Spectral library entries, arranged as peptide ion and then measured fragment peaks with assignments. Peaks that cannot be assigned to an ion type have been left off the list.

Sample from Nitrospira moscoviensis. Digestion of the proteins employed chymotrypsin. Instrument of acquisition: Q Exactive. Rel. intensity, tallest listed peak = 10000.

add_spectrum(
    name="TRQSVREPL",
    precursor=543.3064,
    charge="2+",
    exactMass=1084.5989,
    moz=[84.045, 86.097, 101.071, 102.055, 112.087, 229.155, 241.130, 364.710, 429.231, 700.392, 711.379, 828.458, 840.430],
    i=[1469, 10000, 1720, 1723, 1494, 5564, 3809, 1817, 1550, 1194, 1249, 2631, 2624],
    ion=["immonium E-H2O", "immonium L/I", "immonium Q", "immonium E", "immonium R-NH3", "y2", "b2-NH3", "b6^2", "b7^2", "y6", "b6-NH3", "y7", "b7-NH3"]
)
Estimated probability: 99%

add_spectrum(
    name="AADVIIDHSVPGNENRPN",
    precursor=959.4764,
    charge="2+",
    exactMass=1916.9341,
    moz=[187.108, 225.099, 258.109, 329.183, 357.178, 442.268, 470.266, 500.260, 835.440, 880.395, 897.421, 904.452, 922.461, 979.469, 996.491, 1003.520, 1066.495, 1083.516, 1220.585, 1318.569, 1335.614, 1448.678],
    i=[1421, 1418, 6099, 5186, 6367, 2421, 4143, 1221, 1422, 3762, 10000, 1782, 1146, 1031, 2590, 1147, 1005, 3176, 3816, 1238, 2810, 1741],
    ion=["internal SV", "internal HS", "b3", "a4", "b4", "a5", "b5", "y4", "b8", "y8-NH3", "y8", "b9-H2O", "b9", "y9-NH3", "y9", "b10-H2O", "y10-NH3", "y10", "y11", "y12-NH3", "y12", "y13"]
)
Estimated probability: 99%